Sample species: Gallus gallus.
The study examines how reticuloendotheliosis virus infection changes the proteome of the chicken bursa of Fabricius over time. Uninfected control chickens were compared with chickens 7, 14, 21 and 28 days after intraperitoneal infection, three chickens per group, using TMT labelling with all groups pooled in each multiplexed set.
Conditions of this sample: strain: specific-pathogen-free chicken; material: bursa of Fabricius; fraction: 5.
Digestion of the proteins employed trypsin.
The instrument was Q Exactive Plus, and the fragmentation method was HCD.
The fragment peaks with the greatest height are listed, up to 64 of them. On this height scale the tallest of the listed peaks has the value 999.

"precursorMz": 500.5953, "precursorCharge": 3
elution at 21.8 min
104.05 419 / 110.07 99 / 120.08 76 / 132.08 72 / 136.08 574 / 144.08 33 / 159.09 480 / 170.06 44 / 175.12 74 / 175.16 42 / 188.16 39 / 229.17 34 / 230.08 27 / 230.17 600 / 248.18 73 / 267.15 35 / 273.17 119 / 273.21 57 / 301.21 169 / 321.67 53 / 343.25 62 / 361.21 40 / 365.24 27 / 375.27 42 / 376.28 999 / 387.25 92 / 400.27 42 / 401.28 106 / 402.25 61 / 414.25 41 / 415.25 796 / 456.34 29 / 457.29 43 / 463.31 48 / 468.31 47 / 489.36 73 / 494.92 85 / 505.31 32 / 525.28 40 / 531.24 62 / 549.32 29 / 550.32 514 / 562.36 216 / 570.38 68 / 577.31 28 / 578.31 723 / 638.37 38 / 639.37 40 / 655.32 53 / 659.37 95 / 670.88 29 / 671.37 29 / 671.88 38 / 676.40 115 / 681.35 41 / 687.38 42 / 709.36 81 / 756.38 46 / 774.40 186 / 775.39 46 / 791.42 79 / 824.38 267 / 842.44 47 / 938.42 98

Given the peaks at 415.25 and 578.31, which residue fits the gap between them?
They sit 163.06 apart, and that matches tyrosine (Y) (residue mass 163.06).

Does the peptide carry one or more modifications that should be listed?
Modified: yes (a TMT 6/10/11-plex tag on the N-terminus and a TMT 6/10/11-plex tag on K8).

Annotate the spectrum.
104.05	immonium M
136.08	immonium Y
159.09	immonium W
230.08	internal-DN
230.17	tag ion
273.17	y2-17^2+
273.21	a1
301.21	b1
376.28	y1
387.25	a2
415.25	b2
494.92	prec-17^3+
550.32	a3
562.36	y2
578.31	b3
659.37	y3-17
676.40	y3
681.35	a4
709.36	b4
774.40	y4-17
791.42	y4
824.38	b5
938.42	b6

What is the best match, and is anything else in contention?
(tmt)-ANYMDNWK(tmt) (confident, 99%)

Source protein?
SEH1 like nucleoporin (SEH1L, A0A8V0X4F6), residues 342 to 349.